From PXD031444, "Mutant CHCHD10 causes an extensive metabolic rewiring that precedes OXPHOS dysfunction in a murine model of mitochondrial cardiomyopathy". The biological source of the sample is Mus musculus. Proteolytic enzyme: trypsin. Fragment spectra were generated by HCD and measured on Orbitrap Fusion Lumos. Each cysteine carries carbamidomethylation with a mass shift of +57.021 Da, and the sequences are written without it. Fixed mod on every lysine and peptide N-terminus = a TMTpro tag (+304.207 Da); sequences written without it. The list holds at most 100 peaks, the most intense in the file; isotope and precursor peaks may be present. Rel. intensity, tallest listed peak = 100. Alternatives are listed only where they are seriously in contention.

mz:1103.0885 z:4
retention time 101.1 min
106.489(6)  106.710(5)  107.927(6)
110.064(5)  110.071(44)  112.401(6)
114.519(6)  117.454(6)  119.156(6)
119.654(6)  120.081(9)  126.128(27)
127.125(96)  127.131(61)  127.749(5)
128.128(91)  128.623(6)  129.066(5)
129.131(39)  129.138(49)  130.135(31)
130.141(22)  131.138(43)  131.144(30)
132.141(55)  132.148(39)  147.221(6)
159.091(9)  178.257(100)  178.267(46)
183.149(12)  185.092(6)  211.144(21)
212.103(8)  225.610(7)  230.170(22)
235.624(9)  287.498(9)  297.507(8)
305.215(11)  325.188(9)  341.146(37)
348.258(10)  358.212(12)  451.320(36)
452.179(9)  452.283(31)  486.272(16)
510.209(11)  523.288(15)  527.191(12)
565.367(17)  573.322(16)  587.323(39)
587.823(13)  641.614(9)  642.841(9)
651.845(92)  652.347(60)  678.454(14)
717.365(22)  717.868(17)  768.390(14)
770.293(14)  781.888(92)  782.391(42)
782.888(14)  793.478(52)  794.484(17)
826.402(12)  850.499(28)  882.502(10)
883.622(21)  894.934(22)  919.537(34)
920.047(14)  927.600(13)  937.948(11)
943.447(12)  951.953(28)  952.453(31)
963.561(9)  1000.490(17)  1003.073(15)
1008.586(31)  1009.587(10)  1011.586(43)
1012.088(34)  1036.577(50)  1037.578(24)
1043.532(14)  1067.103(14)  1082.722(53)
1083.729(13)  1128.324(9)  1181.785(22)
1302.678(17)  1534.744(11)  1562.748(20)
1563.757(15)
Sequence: FILDGWHEMEPENPLFQPSPSMNNLVAQKK
ID confidence: 99%
Modifications: only the fixed ones; Formula: C182[13C]21H313N43[15N]6O55S2; Calculated mass: 4408.3170 Da; Neutral mass: 4408.325 Da; Order taken from the database: P11-E12, L15-Q17, P18-S19, P20-L25, A27-Q28
Annotated peaks: imm. H at 110.071; imm. F at 120.081; tag reporter at 126.128; tag reporter at 127.125; tag reporter at 127.131; tag reporter at 128.128; tag reporter at 129.131; tag reporter at 129.138; tag reporter at 130.135; tag reporter at 130.141; tag reporter at 131.138; tag reporter at 131.144; tag reporter at 132.141; tag reporter at 132.148; imm. W at 159.091; internal PL-CO at 183.149; internal PS at 185.092; internal PL at 211.144; internal NP at 212.103; tag ion at 305.215; internal NPL at 325.188; internal PEN at 341.146; internal PLF at 358.212; y1+ at 451.320; b1+ at 452.283; internal PLFQ at 486.272; internal GWHE at 510.209; internal HEME at 527.191; b2+ at 565.367; b7++ at 587.323; b7++ 13C at 587.823; b8-H2O++ at 642.841; b8++ at 651.845; b8++ 13C at 652.347; b3+ at 678.454; b9++ at 717.365; b9++ 13C at 717.868; b10++ at 781.888; b10++ 13C at 782.391; b10++ 13C2 at 782.888; b4+ at 793.478; b4+ 13C at 794.484; b5+ at 850.499; y2+ at 883.622; b12++ at 894.934; y11++ at 919.537; y11++ 13C at 920.047; b13-NH3++ at 943.447; b13++ at 951.953; b13++ 13C at 952.453; b14++ at 1000.490; y13-NH3++ at 1003.073; a6+ at 1008.586; a6+ 13C at 1009.587; y13++ at 1011.586; y13++ 13C at 1012.088; b6+ at 1036.577; b6+ 13C at 1037.578; y14-NH3++ at 1067.103; y4+ at 1082.722; y4+ 13C at 1083.729; y5+ at 1181.785; b8+ at 1302.678